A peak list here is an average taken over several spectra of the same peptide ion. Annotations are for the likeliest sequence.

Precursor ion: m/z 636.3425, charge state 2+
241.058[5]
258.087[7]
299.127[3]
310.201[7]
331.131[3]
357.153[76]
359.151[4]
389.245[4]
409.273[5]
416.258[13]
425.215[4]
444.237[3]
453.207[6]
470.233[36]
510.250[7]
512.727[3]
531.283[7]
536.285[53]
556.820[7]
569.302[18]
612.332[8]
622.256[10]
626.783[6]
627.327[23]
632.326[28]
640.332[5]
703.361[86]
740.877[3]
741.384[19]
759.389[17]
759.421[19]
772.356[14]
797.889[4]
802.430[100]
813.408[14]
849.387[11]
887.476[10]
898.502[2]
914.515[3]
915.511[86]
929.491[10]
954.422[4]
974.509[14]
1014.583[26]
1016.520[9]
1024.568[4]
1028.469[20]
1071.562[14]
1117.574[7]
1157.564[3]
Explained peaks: 258.087 (b2+) | 357.153 (b3+) | 409.273 (internal-PVLV) | 416.258 (y4+) | 470.233 (b4+) | 531.283 (y5+) | 569.302 (b5+) | 627.327 (prec-H2O++) | 632.326 (y6+) | 703.361 (y7+) | 741.384 (b7+) | 802.430 (y8+) | 915.511 (y9+) | 1014.583 (y10+)
Possible peptides: {"C(cam)PVLVATDVAAR": "high"}
Mods: carbamidomethylation on C1
Molecular formula: C54H94N16O17S
Monoisotopic mass: 1270.6704 Da
Share of listed intensity explained: 63%
Residues the ladder does not order: C1-P2, V9-R12

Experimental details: The specimen is from Zea mays. Fragmentation: CID.